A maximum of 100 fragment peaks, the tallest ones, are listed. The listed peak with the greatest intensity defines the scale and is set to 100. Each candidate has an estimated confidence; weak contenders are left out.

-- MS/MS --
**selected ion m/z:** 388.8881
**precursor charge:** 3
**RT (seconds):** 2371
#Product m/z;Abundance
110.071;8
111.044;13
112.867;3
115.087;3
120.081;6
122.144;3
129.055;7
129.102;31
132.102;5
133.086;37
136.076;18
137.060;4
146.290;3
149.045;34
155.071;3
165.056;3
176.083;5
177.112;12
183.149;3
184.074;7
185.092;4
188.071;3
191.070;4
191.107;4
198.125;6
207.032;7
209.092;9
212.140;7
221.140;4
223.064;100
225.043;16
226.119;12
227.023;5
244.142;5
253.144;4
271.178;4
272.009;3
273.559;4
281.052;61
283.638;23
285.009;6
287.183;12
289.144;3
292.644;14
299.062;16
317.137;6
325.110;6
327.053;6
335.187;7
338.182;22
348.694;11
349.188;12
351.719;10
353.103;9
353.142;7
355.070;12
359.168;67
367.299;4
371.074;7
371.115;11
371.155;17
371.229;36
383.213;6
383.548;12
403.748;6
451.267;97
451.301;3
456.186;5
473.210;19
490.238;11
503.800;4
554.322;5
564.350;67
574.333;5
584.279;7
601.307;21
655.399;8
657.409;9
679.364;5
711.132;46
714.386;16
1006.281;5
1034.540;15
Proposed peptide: RSDNKLYRL, near certain
Elemental formula: C50H85N17O15
Monoisotopic mass: 1163.6411 Da
Intensity explained: 33%
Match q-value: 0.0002
Assignments: 451.267 y3; 564.350 y4; 359.168 b3; 601.307 b5; 473.210 b4; 136.076 imm(Y); 714.386 b6; 292.644 b5-17^2; 349.188 b6-17^2; 348.694 b6-18^2; 584.279 b5-17; 403.748 y6^2; 383.213 p-17^3; 456.186 b4-17; 132.102 y1; 244.142 b2; 271.178 y2-17

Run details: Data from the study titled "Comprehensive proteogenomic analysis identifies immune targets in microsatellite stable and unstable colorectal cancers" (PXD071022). The sample was sourced from Homo sapiens. Frozen tumour tissue was homogenised and lysed in CHAPS. MHC I complexes were immunoprecipitated with W6/32, eluted with acid and peptides desalted on C18 stage tips. Runs used a nanoLC Aurora 25 cm C18 column with a 106 min gradient on an Orbitrap Ascend in DDA mode. The sample: material: primary tumor tissue (colon); clinical group: colorectal adenocarcinoma; extract: HLA class I peptides (W6/32 immunoprecipitation). The spectra come from peptides that were not subjected to protease digestion. Data were collected on Orbitrap Ascend.